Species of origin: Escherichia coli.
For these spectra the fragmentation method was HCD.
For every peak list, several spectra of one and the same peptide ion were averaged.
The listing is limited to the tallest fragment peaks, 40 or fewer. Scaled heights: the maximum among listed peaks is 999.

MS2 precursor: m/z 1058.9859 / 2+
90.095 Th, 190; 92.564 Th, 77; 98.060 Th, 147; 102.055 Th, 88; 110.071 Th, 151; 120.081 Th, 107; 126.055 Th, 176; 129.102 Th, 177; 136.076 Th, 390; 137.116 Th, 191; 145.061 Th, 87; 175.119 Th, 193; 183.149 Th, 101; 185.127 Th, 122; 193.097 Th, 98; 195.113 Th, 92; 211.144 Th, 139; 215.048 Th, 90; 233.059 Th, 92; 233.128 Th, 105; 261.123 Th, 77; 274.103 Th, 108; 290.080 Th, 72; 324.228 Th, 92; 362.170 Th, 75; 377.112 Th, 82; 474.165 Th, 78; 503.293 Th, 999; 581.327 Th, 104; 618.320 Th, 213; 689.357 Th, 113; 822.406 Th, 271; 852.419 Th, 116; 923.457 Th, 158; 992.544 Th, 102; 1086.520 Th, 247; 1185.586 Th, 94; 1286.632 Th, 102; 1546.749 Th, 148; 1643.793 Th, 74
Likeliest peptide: SGECPPPYTVYAYAN[+0.9840]SLQR [99%]
Mods: deamidation on N15
Elemental formula: C94H137N23O31S
Calculated monoisotopic mass: 2115.9572 Da
Matched intensity: 68%
Cleavages seen: 14 of 18
Protein: Glucose-1-phosphatase (agp, P19926)
Residues: 98-116
Organism: Escherichia coli
Stretches of unproven order: S1-G2, P7-Y8, S16-Q18
Peak identities:
90.095 Th, 190 (unknown); 92.564 Th, 77 (unknown); 98.060 Th, 147 (unknown); 102.055 Th, 88 (immonium E); 110.071 Th, 151 (unknown); 120.081 Th, 107 (unknown); 126.055 Th, 176 (unknown); 129.102 Th, 177 (unknown); 136.076 Th, 390 (immonium Y); 137.116 Th, 191 (unknown); 145.061 Th, 87 (b2); 175.119 Th, 193 (y1); 183.149 Th, 101 (unknown); 185.127 Th, 122 (unknown); 193.097 Th, 98 (unknown); 195.113 Th, 92 (PP internal); 211.144 Th, 139 (unknown); 215.048 Th, 90 (EC-H2O internal); 233.059 Th, 92 (EC internal); 233.128 Th, 105 (PY-CO internal); 261.123 Th, 77 (PY internal); 274.103 Th, 108 (b3); 290.080 Th, 72 (GEC internal); 324.228 Th, 92 (unknown); 362.170 Th, 75 (PYT internal); 377.112 Th, 82 (b4); 474.165 Th, 78 (b5); 503.293 Th, 999 (y4); 581.327 Th, 104 (unknown); 618.320 Th, 213 (y5); 689.357 Th, 113 (y6); 822.406 Th, 271 (y14^2+); 852.419 Th, 116 (y7); 923.457 Th, 158 (y8); 992.544 Th, 102 (unknown); 1086.520 Th, 247 (y9); 1185.586 Th, 94 (y10); 1286.632 Th, 102 (y11); 1546.749 Th, 148 (y13); 1643.793 Th, 74 (y14)